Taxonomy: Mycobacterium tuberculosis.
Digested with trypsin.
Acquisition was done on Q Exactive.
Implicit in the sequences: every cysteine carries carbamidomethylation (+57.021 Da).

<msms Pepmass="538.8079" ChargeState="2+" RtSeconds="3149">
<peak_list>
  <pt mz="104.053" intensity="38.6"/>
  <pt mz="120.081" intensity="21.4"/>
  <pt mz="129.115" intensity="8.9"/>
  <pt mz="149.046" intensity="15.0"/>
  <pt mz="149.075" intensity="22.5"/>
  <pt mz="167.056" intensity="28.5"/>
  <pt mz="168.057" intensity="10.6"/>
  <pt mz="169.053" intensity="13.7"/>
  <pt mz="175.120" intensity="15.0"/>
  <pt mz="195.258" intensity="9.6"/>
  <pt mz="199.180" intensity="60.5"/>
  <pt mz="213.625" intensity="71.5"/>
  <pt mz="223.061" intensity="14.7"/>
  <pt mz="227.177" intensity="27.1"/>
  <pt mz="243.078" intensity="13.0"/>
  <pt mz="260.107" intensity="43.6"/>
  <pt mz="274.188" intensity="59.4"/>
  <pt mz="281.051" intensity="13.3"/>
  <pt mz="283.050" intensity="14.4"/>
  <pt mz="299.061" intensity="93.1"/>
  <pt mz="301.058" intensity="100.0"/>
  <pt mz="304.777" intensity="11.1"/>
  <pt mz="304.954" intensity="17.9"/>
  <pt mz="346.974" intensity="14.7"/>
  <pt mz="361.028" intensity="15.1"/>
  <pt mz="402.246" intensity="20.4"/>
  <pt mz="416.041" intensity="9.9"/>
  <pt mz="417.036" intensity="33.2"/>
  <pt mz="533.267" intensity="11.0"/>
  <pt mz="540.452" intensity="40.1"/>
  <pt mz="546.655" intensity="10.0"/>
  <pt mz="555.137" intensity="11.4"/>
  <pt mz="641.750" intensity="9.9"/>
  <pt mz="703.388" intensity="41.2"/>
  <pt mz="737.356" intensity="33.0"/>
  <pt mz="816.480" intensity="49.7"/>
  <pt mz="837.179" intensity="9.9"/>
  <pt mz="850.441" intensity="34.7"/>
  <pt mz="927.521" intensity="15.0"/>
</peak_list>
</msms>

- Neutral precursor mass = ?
  That works out to 1075.601 Da: (m/z − 1.00728) × 2.

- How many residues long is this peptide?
  It has 10 residues.

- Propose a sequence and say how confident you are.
  LLLGFGSDVR
How sure: high

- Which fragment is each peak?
    199.180 a2
  274.188 y2
  850.441 y8
  737.356 y7
  227.177 b2
  120.081 immonium F
  175.120 y1
  533.267 y5
  129.115 immonium R

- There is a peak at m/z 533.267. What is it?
  mz=533.267; ion=y5; description=the last 5 residues (GSDVR), charge 1+

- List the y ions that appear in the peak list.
  y1, y2, y5, y7 and y8.